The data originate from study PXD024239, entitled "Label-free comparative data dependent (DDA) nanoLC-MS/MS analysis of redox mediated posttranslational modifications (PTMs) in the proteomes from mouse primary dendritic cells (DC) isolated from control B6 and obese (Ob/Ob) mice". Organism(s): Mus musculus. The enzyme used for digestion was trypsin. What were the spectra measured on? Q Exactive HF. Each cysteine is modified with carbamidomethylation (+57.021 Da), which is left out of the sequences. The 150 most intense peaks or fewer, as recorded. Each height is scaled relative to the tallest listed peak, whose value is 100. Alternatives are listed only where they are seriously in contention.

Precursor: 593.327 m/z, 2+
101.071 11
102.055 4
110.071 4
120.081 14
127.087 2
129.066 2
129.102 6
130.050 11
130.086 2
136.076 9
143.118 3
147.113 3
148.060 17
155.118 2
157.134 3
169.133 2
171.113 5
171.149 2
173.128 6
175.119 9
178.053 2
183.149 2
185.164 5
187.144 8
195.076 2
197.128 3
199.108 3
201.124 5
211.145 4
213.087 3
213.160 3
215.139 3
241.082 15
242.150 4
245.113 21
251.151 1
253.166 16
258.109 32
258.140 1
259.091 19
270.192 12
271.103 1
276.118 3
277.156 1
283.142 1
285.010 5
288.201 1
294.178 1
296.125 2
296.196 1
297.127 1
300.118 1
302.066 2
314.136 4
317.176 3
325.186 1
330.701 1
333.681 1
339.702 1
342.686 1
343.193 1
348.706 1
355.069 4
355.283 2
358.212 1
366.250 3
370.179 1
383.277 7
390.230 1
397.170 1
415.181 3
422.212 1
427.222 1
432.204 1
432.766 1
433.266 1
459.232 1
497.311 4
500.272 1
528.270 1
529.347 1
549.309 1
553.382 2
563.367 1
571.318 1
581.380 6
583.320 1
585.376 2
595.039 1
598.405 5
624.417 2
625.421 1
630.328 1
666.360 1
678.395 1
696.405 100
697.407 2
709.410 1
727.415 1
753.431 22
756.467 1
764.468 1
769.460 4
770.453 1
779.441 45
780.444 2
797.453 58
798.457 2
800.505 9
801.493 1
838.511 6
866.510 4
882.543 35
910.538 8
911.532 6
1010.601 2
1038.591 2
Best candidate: LRLPTDTLQE, probability 99%
Intensity explained: 65%
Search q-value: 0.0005
Neutral mass: 1184.639 Da
Peptide ends: one end was not made by the enzyme
Order taken from the database: L1-R2, P4-T5
Ions assigned: [(101.071, "Imm-Q"), (102.055, "Imm-E"), (130.050, "y1-H2O+"), (148.060, "y1+"), (171.113, "int PT-CO"), (183.149, "int LP-CO"), (187.144, "int TL-CO"), (197.128, "int TL-H2O"), (199.108, "int PT"), (211.145, "int LP"), (215.139, "int TL"), (242.150, "int LQ"), (253.166, "b2-NH3+"), (258.109, "y2-H2O+"), (259.091, "y2-NH3+"), (270.192, "b2+"), (276.118, "y2+"), (296.125, "int PTD-H2O"), (297.127, "int PTD-H2O isotope"), (314.136, "int PTD"), (339.702, "b6-H2O++"), (348.706, "b6++"), (355.283, "a3+"), (366.250, "b3-NH3+"), (383.277, "b3+"), (415.181, "int PTDT"), (427.222, "int LPTD"), (528.270, "y9-NH3++"), (553.382, "a5+"), (563.367, "b5-H2O+"), (581.380, "b5+"), (678.395, "b6-H2O+"), (696.405, "b6+"), (697.407, "b6+ isotope"), (769.460, "a7+"), (779.441, "b7-H2O+"), (780.444, "b7-H2O+ isotope"), (797.453, "b7+"), (798.457, "b7+ isotope"), (882.543, "a8+"), (910.538, "b8+"), (1010.601, "a9+"), (1038.591, "b9+")]